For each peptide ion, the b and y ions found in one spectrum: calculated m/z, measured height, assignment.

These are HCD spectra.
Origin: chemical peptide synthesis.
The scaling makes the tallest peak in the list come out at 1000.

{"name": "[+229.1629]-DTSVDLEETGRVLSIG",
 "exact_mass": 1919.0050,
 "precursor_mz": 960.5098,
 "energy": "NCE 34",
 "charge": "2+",
 "mz_array": [345.197, 446.245, 533.277, 587.327, 632.345, 644.409, 716.859, 747.372, 766.394, 802.478, 822.936, 860.456, 866.452, 922.994, 931.521, 989.499, 1118.542, 1173.647, 1288.674, 1575.822],
 "intensity_array": [1000, 50, 140, 90, 70, 170, 140, 460, 70, 120, 140, 130, 190, 170, 130, 210, 110, 460, 70, 180],
 "label": ["b1", "b2", "b3", "y11^2", "b4", "y6", "b11^2", "b5", "b12^2", "y8", "b13^2", "b6", "b14^2", "b15^2", "y9", "b7", "b8", "y11", "y12", "y15"]}

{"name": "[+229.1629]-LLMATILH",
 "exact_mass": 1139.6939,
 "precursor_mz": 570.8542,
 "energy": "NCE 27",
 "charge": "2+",
 "mz_array": [156.077, 269.161, 343.254, 382.245, 456.338, 587.379, 658.416, 759.464, 798.454, 872.548, 985.632],
 "intensity_array": [1000, 350, 30, 30, 30, 40, 60, 260, 20, 420, 570],
 "label": ["y1", "y2", "b1", "y3", "b2", "b3", "b4", "b5", "y7", "b6", "b7"]}

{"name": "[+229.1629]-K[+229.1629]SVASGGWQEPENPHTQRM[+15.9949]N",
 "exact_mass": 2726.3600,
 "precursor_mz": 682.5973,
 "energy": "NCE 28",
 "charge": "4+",
 "mz_array": [387.268, 401.685, 422.786, 450.211, 494.813, 507.233, 523.324, 564.256, 616.364, 620.280, 665.304, 680.393, 684.802, 688.362, 722.044, 744.914, 764.731, 802.362, 857.962, 899.415, 914.983, 1013.458, 1239.553],
 "intensity_array": [57, 29, 29, 286, 29, 114, 114, 57, 200, 400, 114, 314, 29, 143, 57, 1000, 29, 57, 143, 143, 171, 57, 57],
 "label": ["b3^2", "y6^2", "b4^2", "y7^2", "b6^2", "y8^2", "b7^2", "y4", "b8^2", "y10^2", "y5", "b9^2", "y11^2", "b15^3", "b16^3", "b10^2", "b17^3", "y6", "b12^2", "y7", "b13^2", "y8", "y10"]}

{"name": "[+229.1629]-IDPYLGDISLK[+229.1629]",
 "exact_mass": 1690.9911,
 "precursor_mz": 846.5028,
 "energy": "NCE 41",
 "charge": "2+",
 "mz_array": [343.254, 376.276, 458.281, 489.360, 555.334, 576.392, 689.476, 718.397, 804.503, 831.481, 861.524, 888.503, 974.608, 1003.530, 1116.614, 1137.672, 1203.646, 1234.724, 1349.751],
 "intensity_array": [220, 290, 1000, 120, 60, 210, 200, 110, 40, 50, 120, 20, 60, 140, 20, 20, 20, 110, 20],
 "label": ["b1", "y1", "b2", "y2", "b3", "y3", "y4", "b4", "y5", "b5", "y6", "b6", "y7", "b7", "b8", "y8", "b9", "y9", "y10"]}

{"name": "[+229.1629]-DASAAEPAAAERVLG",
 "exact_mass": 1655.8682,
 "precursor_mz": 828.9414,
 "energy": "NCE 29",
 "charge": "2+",
 "mz_array": [189.123, 345.197, 416.234, 444.293, 503.266, 573.336, 574.303, 644.373, 645.341, 685.349, 715.410, 734.883, 774.383, 791.425, 883.500, 942.473, 1012.542, 1013.510, 1083.579, 1154.616, 1213.590, 1241.648, 1312.686],
 "intensity_array": [30, 470, 220, 210, 200, 30, 260, 20, 290, 400, 40, 160, 1000, 370, 890, 110, 130, 130, 180, 140, 70, 140, 250],
 "label": ["y2", "b1", "b2", "y4", "b3", "y5", "b4", "y6", "b5", "b12^2", "y7", "b13^2", "b6", "b14^2", "y9", "b8", "y10", "b9", "y11", "y12", "b11", "y13", "y14"]}

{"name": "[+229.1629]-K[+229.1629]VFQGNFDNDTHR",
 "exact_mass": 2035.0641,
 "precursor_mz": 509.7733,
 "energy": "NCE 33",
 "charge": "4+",
 "mz_array": [156.593, 175.119, 207.116, 264.630, 294.218, 312.178, 321.651, 343.752, 379.165, 413.226, 417.286, 452.699, 481.315, 509.826, 528.253, 538.231, 566.848, 587.428, 640.382, 642.295, 697.895, 754.917, 757.322, 812.430, 904.391],
 "intensity_array": [40, 210, 90, 40, 50, 130, 80, 250, 50, 310, 530, 40, 470, 810, 190, 30, 1000, 20, 80, 280, 180, 20, 180, 30, 30],
 "label": ["y2^2", "y1", "y3^2", "y4^2", "b1^2", "y2", "y5^2", "b2^2", "y6^2", "y3", "b3^2", "y7^2", "b4^2", "b5^2", "y4", "y9^2", "b6^2", "b1", "b7^2", "y5", "b8^2", "b9^2", "y6", "b10^2", "y7"]}

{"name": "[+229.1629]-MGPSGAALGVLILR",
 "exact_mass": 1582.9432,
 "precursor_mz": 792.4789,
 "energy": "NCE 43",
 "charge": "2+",
 "mz_array": [175.119, 288.203, 361.211, 401.287, 418.232, 514.371, 602.317, 613.440, 659.338, 670.461, 730.376, 783.545, 801.413, 854.582, 914.497, 925.619, 971.518, 982.641, 1069.673, 1070.587, 1166.726, 1183.671, 1223.747, 1409.839],
 "intensity_array": [1000, 170, 760, 120, 400, 100, 110, 60, 270, 130, 450, 100, 780, 110, 220, 60, 740, 120, 90, 370, 210, 150, 580, 80],
 "label": ["y1", "y2", "b1", "y3", "b2", "y4", "b4", "y5", "b5", "y6", "b6", "y7", "b7", "y8", "b8", "y9", "b9", "y10", "y11", "b10", "y12", "b11", "y13", "b13"]}

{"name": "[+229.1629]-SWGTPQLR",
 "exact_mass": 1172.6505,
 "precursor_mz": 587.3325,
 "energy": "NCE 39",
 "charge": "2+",
 "mz_array": [175.119, 288.203, 317.202, 416.262, 503.282, 513.314, 560.303, 614.362, 661.351, 671.383, 758.403, 857.463, 886.462, 999.546],
 "intensity_array": [1000, 110, 490, 20, 140, 270, 340, 40, 950, 220, 10, 220, 250, 110],
 "label": ["y1", "y2", "b1", "y3", "b2", "y4", "b3", "y5", "b4", "y6", "b5", "y7", "b6", "b7"]}

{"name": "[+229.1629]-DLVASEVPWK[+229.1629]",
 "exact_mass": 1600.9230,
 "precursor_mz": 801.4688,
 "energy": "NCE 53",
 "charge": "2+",
 "mz_array": [345.197, 376.276, 458.281, 557.350, 562.355, 628.387, 659.408, 715.419, 844.461],
 "intensity_array": [1000, 140, 390, 240, 50, 150, 50, 70, 20],
 "label": ["b1", "y1", "b2", "b3", "y2", "b4", "y3", "b5", "b6"]}

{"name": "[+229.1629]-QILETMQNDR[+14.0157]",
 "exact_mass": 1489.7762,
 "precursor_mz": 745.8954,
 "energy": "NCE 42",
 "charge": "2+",
 "mz_array": [189.135, 304.162, 358.229, 418.204, 471.313, 546.263, 584.397, 677.304, 713.440, 778.351, 814.487, 907.394, 1020.478, 1133.562],
 "intensity_array": [1000, 610, 410, 20, 180, 20, 90, 20, 110, 40, 60, 30, 20, 20],
 "label": ["y1", "y2", "b1", "y3", "b2", "y4", "b3", "y5", "b4", "y6", "b5", "y7", "y8", "y9"]}